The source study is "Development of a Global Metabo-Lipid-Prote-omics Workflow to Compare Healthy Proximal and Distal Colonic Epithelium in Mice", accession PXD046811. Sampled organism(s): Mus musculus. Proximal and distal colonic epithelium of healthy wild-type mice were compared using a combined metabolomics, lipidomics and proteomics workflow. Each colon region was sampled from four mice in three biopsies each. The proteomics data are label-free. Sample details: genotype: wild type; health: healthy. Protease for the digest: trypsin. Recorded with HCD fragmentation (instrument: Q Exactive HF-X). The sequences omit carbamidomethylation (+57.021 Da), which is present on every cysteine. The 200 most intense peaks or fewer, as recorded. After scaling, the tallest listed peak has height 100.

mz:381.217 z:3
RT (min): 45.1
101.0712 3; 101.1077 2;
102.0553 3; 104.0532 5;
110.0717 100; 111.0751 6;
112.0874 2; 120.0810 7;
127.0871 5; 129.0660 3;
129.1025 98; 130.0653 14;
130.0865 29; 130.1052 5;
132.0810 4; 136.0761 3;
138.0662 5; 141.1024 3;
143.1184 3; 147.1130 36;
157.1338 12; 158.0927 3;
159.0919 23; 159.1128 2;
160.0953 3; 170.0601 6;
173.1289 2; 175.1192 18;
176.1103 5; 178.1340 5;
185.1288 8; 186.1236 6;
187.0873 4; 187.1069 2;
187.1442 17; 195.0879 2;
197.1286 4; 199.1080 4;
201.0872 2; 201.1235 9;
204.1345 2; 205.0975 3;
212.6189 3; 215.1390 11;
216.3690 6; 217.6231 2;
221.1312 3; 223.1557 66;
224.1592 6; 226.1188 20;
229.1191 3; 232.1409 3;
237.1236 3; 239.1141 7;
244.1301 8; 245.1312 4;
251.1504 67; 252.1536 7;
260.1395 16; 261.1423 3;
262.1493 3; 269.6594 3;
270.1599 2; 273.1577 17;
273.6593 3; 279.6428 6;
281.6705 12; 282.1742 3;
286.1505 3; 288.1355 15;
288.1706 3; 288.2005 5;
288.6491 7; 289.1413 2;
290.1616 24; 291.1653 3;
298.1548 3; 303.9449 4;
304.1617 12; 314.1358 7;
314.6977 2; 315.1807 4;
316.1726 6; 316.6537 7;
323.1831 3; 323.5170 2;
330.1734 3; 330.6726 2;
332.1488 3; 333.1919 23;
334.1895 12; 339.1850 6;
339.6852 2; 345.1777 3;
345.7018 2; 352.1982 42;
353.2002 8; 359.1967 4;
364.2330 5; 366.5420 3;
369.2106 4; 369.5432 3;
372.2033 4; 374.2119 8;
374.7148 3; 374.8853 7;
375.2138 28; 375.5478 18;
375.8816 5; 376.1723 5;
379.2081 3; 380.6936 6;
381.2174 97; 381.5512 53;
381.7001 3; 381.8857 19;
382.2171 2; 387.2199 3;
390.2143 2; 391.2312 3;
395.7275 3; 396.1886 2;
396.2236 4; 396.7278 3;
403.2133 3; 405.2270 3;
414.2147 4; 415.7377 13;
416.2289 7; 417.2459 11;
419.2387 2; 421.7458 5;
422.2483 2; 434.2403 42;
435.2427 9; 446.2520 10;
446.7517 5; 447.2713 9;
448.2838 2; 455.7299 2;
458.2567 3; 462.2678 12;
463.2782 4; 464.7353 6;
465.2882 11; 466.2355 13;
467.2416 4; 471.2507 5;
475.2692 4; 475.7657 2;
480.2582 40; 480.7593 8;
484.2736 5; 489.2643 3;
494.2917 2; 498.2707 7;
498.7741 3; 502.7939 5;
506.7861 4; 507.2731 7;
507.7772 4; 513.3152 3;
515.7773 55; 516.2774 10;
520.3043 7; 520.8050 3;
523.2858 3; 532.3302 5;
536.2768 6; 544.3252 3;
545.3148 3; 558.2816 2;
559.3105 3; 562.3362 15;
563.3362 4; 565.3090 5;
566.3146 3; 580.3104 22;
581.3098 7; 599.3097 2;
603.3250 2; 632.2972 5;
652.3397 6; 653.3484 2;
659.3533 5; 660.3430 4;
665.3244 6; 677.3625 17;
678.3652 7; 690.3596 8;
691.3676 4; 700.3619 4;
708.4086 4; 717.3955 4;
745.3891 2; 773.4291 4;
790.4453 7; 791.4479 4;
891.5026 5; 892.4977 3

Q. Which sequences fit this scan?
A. HITLDKTWK
Confidence in the match: almost certain, 99%
Also possible: none in contention

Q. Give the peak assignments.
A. imm K (101.1077), imm H (110.0717), imm H iso1 (111.0751), y1-H2O (129.1025), y1-NH3 (130.0865), y1-H2O iso1 (130.1052), y1 (147.1130), imm W (159.0919), imm W iso1 (160.0953), internal IT-CO (187.1442), internal IT-H2O (197.1286), internal LD-CO (201.1235), internal IT (215.1390), y3++ (217.6231), a2 (223.1557), a2 iso1 (224.1592), internal LD (229.1191), internal DK (244.1301), b2 (251.1504), b2 iso1 (252.1536), internal TW-CO (260.1395), internal TW-CO iso1 (261.1423), y4-NH3++ (273.1577), y4-NH3++ iso1 (273.6593), y4++ (281.6705), y4++ iso1 (282.1742), internal TW (288.1355), y2-H2O (315.1807), y2 (333.1919), b3-H2O (334.1895), y5++ (339.1850), y5++ iso1 (339.6852), internal DKT (345.1777), b6-H2O++ (345.7018), b3 (352.1982), b3 iso1 (353.2002), precursor-H2O+++ (375.2138), precursor-H2O+++ iso1 (375.5478), precursor-H2O+++ iso2 (375.8816), precursor+++ (381.2174), precursor+++ iso1 (381.5512), precursor+++ iso2 (381.8857), precursor+++ iso3 (382.2171), y6++ (395.7275), b7-H2O++ (396.2236), b7-H2O++ iso1 (396.7278), b7++ (405.2270), y3-H2O (416.2289), y3 (434.2403), y3 iso1 (435.2427), y7++ (446.2520), y7++ iso1 (446.7517), b4-H2O (447.2713), b4 (465.2882), b8-H2O++ (489.2643), b8++ (498.2707), b8++ iso1 (498.7741), y8++ (502.7939), y4-H2O (544.3252), y4-NH3 (545.3148), y4 (562.3362), y4 iso1 (563.3362), b5 (580.3104), b5 iso1 (581.3098), y5-H2O (659.3533), y5-NH3 (660.3430), y5 (677.3625), y5 iso1 (678.3652), b6 (708.4086), y6-NH3 (773.4291), y6 (790.4453), y6 iso1 (791.4479), y7 (891.5026)

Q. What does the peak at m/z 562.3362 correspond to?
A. m/z 562.3362 is identified as y4, representing the last 4 residues (KTWK), charge 1+.